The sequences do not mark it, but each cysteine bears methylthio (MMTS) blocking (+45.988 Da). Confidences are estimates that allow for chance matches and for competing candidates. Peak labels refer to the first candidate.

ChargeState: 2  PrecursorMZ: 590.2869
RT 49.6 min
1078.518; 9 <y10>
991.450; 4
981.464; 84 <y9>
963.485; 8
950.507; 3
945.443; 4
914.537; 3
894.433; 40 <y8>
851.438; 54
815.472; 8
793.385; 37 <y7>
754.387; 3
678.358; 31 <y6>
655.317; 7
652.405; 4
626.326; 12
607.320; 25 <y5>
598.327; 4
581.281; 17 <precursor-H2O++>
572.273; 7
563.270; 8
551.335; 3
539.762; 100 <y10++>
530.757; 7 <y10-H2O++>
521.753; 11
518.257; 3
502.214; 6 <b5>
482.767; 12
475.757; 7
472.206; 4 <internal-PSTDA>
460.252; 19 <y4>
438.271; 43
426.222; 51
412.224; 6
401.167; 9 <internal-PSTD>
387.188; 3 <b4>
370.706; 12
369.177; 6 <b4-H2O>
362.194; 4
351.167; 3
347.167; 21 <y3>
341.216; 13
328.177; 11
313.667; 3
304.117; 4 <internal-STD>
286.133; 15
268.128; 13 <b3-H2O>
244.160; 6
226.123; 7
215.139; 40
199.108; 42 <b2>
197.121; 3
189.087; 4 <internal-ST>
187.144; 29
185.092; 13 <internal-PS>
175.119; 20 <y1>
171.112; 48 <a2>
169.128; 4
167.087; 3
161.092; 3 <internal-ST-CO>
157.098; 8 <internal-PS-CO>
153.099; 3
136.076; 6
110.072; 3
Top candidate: TPSTDAFLGDR
Confidence: near certain, 99%
PTMs: none
Calculated mass: 1178.5568 Da
Share of listed intensity explained: 57%
Bonds covered: 9 of 10
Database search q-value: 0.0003
Observed mass: 1178.559 Da
Order not shown by the fragments: G9-D10

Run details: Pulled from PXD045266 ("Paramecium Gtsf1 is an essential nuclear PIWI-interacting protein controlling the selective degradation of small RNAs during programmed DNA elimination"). Sample origin: Paramecium triaurelia. Conditions of this sample: strain: 51; material: whole cells; time: about 1.5 h before onset of autogamy; extract: anti-FLAG immunoprecipitation. Protease for the digest: trypsin. Which instrument? LTQ Orbitrap Elite.